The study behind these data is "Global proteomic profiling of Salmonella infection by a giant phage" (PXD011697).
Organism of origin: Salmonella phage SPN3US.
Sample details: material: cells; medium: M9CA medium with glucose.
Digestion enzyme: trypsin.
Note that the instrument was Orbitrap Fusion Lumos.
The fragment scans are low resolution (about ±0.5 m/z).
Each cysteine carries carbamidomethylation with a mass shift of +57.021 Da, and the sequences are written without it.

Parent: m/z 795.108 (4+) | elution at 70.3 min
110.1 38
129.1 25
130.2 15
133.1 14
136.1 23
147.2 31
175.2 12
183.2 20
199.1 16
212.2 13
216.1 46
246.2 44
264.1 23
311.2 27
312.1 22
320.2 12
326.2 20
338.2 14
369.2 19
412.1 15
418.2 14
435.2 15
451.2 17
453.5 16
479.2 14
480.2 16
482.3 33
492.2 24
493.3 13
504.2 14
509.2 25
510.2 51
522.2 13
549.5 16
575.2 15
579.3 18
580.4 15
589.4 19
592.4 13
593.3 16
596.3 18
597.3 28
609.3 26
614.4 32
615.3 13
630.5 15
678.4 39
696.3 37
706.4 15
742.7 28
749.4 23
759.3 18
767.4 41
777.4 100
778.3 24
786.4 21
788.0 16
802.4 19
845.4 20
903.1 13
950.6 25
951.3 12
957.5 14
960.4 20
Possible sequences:
- CM[Oxidation]QMAMHGVDTPIDYLNSHGTSTPVGDVK (confidence 40%)
- CMQM[Oxidation]AMHGVDTPIDYLNSHGTSTPVGDVK (confidence 35%)
- CMQMAM[Oxidation]HGVDTPIDYLNSHGTSTPVGDVK (confidence 20%)
Observed mass: 3176.403 Da
Peak identities for the first candidate:
110.1	imm H
129.1	y(1)-H2O+
133.1	a(1)+
136.1	imm Y
147.2	y(1)+
246.2	y(2)+
418.2	y(4)+ or b(3)-H2O+
482.3	b(8)++
589.4	b(10)++
597.3	y(6)-NH3+
614.4	y(6)+
615.3	y(6)+ iso1
706.4	y(14)++ or y(20)+++
788.0	y(15)++
802.4	y(8)+ or b(14)++
845.4	y(16)++
950.6	y(18)++
960.4	y(10)+